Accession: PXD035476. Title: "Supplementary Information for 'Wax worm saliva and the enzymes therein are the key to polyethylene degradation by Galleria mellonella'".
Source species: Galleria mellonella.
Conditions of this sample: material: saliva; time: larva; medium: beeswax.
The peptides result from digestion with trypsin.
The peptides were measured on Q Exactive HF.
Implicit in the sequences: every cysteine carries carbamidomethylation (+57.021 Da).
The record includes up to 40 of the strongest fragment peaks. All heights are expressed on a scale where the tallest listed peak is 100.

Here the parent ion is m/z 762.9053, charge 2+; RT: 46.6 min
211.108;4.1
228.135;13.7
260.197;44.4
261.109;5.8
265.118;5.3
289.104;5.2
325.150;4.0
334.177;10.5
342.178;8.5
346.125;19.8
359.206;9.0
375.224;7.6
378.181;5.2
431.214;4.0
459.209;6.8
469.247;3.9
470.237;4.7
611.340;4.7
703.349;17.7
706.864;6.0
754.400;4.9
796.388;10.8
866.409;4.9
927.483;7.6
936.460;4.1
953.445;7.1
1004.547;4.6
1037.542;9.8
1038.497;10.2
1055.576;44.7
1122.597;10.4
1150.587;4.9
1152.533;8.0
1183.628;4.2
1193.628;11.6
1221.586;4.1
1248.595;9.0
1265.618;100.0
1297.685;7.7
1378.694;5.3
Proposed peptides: none found
Precursor neutral mass: 1523.796 Da